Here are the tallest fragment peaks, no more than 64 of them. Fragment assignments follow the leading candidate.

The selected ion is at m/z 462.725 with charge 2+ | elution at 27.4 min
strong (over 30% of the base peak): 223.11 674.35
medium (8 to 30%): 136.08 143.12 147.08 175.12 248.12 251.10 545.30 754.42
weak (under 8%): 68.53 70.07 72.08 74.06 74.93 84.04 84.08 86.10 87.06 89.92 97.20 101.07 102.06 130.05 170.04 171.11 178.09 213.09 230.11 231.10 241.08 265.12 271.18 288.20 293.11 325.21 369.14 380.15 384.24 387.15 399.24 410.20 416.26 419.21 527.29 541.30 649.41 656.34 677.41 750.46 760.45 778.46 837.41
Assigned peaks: Imm-E-H2O = 84.04, Imm-L/I = 86.10, Imm-Q = 101.07, Imm-E = 102.06, Imm-Y = 136.08, y1 = 175.12, a2 = 223.11, b2 = 251.10, internal YE-CO = 265.12, y2-NH3 = 271.18, y2 = 288.20, internal YE = 293.11, internal EEQ-H2O = 369.14, b3 = 380.15, internal EEQ = 387.15, y3-NH3 = 399.24, y6-H2O²⁺ = 410.20, y3 = 416.26, y6²⁺ = 419.21, y4-H2O = 527.29, y4 = 545.30, y5-H2O = 656.34, y5 = 674.35, y6 = 837.41
Peptide candidates:
1) SYEEQIR, 0.99
PTMs: none
Explained intensity: 67%
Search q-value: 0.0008
From protein: Tropomyosin isoforms c/e (lev-11, Q27249)
Taxon: Caenorhabditis elegans
Specificity: one end was not made by the enzyme
Order taken from the database: none

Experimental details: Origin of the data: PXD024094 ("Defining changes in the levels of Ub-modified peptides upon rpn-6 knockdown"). The sample is from Caenorhabditis elegans. Conditions of this sample: material: whole worms; genotype: wild type; time: day 5 of adulthood; extract: diGly (K-ε-GG) peptide enrichment; treatment: vector RNAi (control). Cleaved with trypsin. Instrument: Q Exactive HF, HCD.